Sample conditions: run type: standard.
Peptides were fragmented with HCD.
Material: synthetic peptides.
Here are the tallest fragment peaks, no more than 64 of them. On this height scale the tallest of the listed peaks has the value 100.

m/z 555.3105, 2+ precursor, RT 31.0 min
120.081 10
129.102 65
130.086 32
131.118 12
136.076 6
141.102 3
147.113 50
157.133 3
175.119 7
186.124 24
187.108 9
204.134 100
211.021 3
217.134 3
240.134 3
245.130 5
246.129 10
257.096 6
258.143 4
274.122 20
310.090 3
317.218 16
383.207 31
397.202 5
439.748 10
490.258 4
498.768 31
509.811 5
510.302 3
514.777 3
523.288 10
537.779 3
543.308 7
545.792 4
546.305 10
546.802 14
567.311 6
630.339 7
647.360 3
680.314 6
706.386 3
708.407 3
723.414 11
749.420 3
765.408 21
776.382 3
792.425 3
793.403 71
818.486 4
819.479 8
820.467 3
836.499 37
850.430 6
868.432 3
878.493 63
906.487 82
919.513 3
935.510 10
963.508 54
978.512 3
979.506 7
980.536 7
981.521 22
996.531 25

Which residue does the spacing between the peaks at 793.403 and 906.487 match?
Measured gap 113.084 versus residue mass 113.084: a match to leucine or isoleucine (L/I).

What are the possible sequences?
LC[Carbamidomethyl]IRSYIGK
Probability correct: 99%

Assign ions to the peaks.
  147.11 y1
  204.13 y2
  317.22 y3
  567.31 y5
  723.41 y6
  836.50 y7
  996.53 y8
  498.77 y8^2
  274.12 b2
  543.31 b4
  630.34 b5
  793.40 b6
  397.20 b6^2
  906.49 b7
  963.51 b8
  129.10 y1-H2O
  130.09 y1-NH3
  186.12 y2-H2O
  187.11 y2-NH3
  706.39 y6-NH3
  818.49 y7-H2O
  819.48 y7-NH3
  978.51 y8-H2O
  979.51 y8-NH3
  490.26 y8-NH3^2
  776.38 b6-NH3
  246.13 a2
  765.41 a6
  878.49 a7
  935.51 a8
  546.31 p-H2O^2
  546.80 p-NH3^2
  136.08 imm. Y

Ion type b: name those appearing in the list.
b2, b4, b5, b6, b7 and b8.

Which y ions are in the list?
y1, y2, y3, y5, y6, y7 and y8.